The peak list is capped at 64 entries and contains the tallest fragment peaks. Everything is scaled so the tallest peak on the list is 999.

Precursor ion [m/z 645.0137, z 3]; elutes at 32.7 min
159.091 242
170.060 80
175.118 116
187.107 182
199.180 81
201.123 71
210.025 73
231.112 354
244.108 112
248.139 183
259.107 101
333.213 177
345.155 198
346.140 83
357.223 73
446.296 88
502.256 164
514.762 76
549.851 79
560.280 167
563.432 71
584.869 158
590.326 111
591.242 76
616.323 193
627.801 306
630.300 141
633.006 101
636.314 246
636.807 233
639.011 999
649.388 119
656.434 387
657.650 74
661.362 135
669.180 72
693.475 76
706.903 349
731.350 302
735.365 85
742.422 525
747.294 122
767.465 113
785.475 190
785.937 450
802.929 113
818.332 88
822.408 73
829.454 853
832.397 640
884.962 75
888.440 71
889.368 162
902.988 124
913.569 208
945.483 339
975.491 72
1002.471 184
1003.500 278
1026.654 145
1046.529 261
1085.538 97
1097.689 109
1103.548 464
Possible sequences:
#1 QFSSADEAALKEPIIKK[Carboxymethyl]: 45%
#2 QFSSADEAALKEPIIK[Carboxymethyl]K: 30%
Observed mass: 1932.019 Da
Marked peaks for the leading candidate: y1-H2O at 187.11, a2 at 248.14, b2-NH3 at 259.11, y2 at 333.21, b3-H2O at 345.16, b3-NH3 at 346.14, y3 at 446.30, y10++ at 584.87, b12-H2O++ at 630.30, prec-H2O+++ at 639.01, y11++ at 649.39, y5 at 656.43, y12++ at 706.90, b14-H2O++ at 735.37, y13++ at 742.42, b7-H2O at 747.29, y6-H2O at 767.47, y6 at 785.48, y14++ at 785.94, b8-H2O at 818.33, y15++ at 829.45, b9-H2O at 889.37, y16++ at 902.99, y7 at 913.57, y8 at 1026.65, y9 at 1097.69

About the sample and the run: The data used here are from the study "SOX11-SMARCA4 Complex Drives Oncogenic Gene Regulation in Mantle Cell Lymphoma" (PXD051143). The sample was taken from Homo sapiens. Sample conditions: strain: JVM2; material: nuclear protein extract; genotype: BioID2-SOX11 fusion; treatment: doxycycline 0.1 ug/mL and biotin 50 uM; time: 24 h; extract: streptavidin pull-down of biotinylated proteins. Enzyme: trypsin. Instrument: Orbitrap Fusion Lumos, HCD.